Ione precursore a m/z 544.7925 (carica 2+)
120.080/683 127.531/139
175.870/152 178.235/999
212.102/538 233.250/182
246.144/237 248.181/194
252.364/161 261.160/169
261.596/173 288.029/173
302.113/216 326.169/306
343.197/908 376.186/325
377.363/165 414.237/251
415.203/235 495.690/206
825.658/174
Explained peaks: 120.08 (immonium F), 212.10 (internal-PN), 246.14 (y2), 261.16 (b2), 302.11 (internal-DW), 326.17 (y3-NH3), 343.20 (y3), 376.19 (b3), 414.24 (y4)
Hits:
* FLDWIAPNL - 0.99
Theoretical neutral mass: 1087.5702 Da
Precursor mass error: +0.2 ppm
Bonds covered: 5 of 8
Taxon: Trichoplusia ni
Residues whose order the peaks leave open: F1-L2, W4-I5, N8-L9

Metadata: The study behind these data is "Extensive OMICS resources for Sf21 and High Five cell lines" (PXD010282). Species listed for the study: Spodoptera frugiperda and Trichoplusia ni. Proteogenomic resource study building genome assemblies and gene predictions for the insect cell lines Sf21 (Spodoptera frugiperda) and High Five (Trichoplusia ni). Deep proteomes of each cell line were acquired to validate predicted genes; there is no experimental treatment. Conditions of this sample: strain: High Five; material: cells; extract: tryptic peptides, high pH reversed-phase prefractionated; method: MaxQuant Andromeda peak list, HCD FTMS. The digestion used trypsin. The software merged each recognised isotope cluster into one peak at charge 1.